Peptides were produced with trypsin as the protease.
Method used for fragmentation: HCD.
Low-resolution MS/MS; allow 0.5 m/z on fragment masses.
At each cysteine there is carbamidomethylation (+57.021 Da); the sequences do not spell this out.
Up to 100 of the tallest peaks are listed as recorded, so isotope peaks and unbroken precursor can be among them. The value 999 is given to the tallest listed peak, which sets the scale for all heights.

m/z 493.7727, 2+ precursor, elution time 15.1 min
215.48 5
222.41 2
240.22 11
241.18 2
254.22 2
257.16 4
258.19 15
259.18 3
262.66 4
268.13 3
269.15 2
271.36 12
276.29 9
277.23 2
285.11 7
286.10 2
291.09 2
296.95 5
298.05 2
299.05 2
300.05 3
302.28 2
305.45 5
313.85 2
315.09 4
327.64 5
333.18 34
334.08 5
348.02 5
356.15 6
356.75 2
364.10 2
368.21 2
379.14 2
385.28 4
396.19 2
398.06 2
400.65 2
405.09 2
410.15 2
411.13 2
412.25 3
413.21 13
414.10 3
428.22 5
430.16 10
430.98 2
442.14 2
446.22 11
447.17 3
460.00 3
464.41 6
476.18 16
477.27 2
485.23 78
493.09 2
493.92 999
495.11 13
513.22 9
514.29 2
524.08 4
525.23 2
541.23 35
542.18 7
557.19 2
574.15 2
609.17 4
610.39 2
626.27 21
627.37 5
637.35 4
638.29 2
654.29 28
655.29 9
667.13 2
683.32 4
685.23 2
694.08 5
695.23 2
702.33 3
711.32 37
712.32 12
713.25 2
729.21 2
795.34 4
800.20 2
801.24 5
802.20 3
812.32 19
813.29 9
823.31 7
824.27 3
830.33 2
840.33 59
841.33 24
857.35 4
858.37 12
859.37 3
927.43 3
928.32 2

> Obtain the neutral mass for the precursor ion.
985.531 Da = 2 × (m/z − 1.00728).

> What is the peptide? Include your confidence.
* RQQQLGEK, 0.99

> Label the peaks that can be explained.
257.16 → a2
258.19 → y2-H2O
268.13 → b2-NH3
271.36 → b4 2+
276.29 → y2
285.11 → b2
315.09 → y3-H2O
333.18 → y3
396.19 → b3-NH3
413.21 → b3
414.10 → b3 isotope
428.22 → y4-H2O
446.22 → y4
447.17 → y4 isotope
513.22 → a4
541.23 → b4
542.18 → b4 isotope
637.35 → b5-NH3
654.29 → b5
655.29 → b5 isotope
702.33 → y6
711.32 → b6
712.32 → b6 isotope
823.31 → b7-NH3
824.27 → b7-NH3 isotope
830.33 → y7
840.33 → b7
841.33 → b7 isotope

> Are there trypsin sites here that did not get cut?
No cut occurred after R1, so the count is 1.